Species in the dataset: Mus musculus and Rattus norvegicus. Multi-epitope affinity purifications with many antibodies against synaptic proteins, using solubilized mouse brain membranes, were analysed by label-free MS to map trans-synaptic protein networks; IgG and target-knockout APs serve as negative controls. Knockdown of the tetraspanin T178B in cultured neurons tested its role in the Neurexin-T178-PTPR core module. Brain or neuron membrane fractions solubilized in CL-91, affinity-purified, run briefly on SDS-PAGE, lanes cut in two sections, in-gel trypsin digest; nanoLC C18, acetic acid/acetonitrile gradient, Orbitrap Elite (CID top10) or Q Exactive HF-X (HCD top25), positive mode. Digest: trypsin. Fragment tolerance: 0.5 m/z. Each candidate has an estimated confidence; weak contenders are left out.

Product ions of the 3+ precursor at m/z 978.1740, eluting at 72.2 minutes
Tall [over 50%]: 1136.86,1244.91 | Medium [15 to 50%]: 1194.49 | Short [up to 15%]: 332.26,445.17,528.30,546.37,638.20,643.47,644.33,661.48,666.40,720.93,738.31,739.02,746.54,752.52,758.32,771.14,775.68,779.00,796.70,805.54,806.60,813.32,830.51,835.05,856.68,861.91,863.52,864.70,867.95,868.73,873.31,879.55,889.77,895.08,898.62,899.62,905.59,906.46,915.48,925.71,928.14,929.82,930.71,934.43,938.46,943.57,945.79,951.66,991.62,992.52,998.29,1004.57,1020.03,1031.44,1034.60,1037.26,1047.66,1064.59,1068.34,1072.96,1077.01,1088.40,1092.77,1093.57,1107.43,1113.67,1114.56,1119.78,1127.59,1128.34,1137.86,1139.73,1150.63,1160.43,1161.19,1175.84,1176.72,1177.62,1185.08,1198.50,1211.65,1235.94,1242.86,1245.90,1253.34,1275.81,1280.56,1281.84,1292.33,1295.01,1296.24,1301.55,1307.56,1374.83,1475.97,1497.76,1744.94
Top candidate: FAILTDPNSNDGLVTVVK(cam)PIDFETNR, favoured, 70%; or anything else, outside chance, 30%
Observed mass: 2931.500 Da
Assigned peaks: 1136.86 [y_20^2+], 1244.91 [y_22^2+], 1194.49 [y_21^2+], 991.62 [y_8], 905.59 [y_24^3+], 758.32 [y_20^3+], 1301.55 [y_23^2+], 1176.72 [y_9], 930.71 [y_16^2+], 1031.44 [y_18^2+], 1275.81 [y_10], 1475.97 [y_12], 992.52 [y_8 M+1], 666.40 [y_5], 661.48 [b_6], 1088.40 [y_19^2+], 1177.62 [y_9 M+1]